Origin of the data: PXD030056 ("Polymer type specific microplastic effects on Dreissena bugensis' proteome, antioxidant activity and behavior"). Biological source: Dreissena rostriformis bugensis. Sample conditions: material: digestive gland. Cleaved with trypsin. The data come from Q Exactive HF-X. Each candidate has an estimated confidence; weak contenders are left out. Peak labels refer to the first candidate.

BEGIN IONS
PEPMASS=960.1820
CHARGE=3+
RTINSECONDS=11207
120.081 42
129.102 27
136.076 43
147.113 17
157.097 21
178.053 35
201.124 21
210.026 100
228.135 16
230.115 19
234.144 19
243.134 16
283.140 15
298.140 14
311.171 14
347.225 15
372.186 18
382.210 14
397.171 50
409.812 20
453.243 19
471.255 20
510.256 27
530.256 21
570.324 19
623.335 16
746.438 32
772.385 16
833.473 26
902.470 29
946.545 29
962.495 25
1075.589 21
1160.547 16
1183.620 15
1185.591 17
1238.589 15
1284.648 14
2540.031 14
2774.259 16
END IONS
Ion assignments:
m/z 147.113: y1+
m/z 234.144: y2+
m/z 230.115: y5++
m/z 530.256: y6+
m/z 772.385: y8+
m/z 902.470: y17++
m/z 157.097: b2+
m/z 228.135: b3+
m/z 471.255: b6+
m/z 570.324: b7+
m/z 962.495: b11+
m/z 1075.589: b12+
m/z 311.171: b4-H2O+
m/z 382.210: b5-H2O+
m/z 453.243: b6-H2O+
m/z 129.102: a2+
m/z 136.076: imm(Y)
Top candidate: VGATAAVYSAAILEYLTAEVLELAGN[Ammonia-loss]ASK
Estimated probability: 35%
Other possibilities: anything else - 65%
Observed mass: 2877.524 Da